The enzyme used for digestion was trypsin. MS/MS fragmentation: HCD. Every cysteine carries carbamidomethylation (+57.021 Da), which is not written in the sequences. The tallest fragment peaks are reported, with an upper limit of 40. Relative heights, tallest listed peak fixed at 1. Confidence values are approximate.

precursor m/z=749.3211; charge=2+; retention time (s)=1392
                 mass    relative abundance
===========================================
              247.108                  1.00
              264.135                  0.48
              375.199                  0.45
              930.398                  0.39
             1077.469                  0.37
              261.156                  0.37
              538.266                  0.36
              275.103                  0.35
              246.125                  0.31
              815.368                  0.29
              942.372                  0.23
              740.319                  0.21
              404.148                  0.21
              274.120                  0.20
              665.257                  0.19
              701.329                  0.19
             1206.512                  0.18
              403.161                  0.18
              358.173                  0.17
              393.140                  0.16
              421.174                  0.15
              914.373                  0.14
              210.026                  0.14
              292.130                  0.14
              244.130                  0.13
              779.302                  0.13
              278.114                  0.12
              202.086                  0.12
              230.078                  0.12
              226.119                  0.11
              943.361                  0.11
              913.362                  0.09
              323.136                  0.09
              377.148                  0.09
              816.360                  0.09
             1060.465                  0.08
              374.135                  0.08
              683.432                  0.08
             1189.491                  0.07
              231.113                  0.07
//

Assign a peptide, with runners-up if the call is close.
QYEFDNYYNNK
Estimated probability: 0.99

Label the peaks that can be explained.
mz,ion
230.078,internal DN
244.130,y2-NH3
261.156,y2
264.135,a2
274.120,b2-H2O
275.103,b2-NH3
278.114,internal NY
292.130,b2
358.173,y3-NH3
375.199,y3
377.148,internal FDN
393.140,internal DNY
403.161,b3-H2O
404.148,b3-NH3
421.174,b3
538.266,y4
665.257,b5-H2O
701.329,y5
740.319,prec-H2O 2+
779.302,b6-H2O
815.368,y6
930.398,y7
942.372,b7-H2O
1077.469,y8
1189.491,y9-NH3
1206.512,y9

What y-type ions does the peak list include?
y2, y3, y4, y5, y6, y7, y8 and y9.

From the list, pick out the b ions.
b2 and b3.

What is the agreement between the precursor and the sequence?
Referenced to the computed m/z of 749.3177, the error is +4.6 ppm.

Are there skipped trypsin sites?
Missed cleavages: none.